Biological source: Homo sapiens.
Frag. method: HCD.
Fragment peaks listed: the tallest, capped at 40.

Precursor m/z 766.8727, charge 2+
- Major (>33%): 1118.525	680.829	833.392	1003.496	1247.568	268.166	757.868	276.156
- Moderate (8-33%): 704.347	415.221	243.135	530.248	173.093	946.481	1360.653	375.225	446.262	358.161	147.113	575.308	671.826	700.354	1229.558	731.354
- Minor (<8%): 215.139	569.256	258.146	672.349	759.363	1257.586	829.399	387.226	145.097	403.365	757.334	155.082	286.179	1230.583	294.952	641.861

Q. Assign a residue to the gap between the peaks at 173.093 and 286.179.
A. That is a gap of 113.086, so it matches leucine or isoleucine (L/I) (residue mass 113.084).

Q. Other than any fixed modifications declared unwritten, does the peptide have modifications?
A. Nope.

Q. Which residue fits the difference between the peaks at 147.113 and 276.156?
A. The difference is 129.043, which corresponds to glutamate (E), residue mass 129.043.

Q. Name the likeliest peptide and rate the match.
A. ATLEDGLEEEAVEK - 0.99

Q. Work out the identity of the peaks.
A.
a2	145.097
y1	147.113
b2-H2O	155.082
b2	173.093
int(TL)	215.139
int(LE)	243.135
y2-H2O	258.146
b3-H2O	268.166
y2	276.156
b3	286.179
int(LED)	358.161
y3	375.225
a4	387.226
b4	415.221
y4	446.262
b5	530.248
b6-H2O	569.256
y5	575.308
y12-H2O(2+)	671.826
y12(2+)	680.829
b7	700.354
y6	704.347
y13(2+)	731.354
precursor-H2O(2+)	757.868
b8	829.399
y7	833.392
y8	946.481
y9	1003.496
y10	1118.525
y11-H2O	1229.558
y11	1247.568
b12	1257.586
y12	1360.653

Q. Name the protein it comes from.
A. Zinc phosphodiesterase ELAC protein 2 (ELAC2, Q9BQ52), residues 687 to 700.

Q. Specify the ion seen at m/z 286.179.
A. m/z 286.179 is identified as b3, representing the first 3 residues (ATL), charge 1+.

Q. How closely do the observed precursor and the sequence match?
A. The calculated m/z equals 766.8700; accordingly, the error equals +3.6 ppm.

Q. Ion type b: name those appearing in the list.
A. b2, b3, b4, b5, b7, b8 and b12.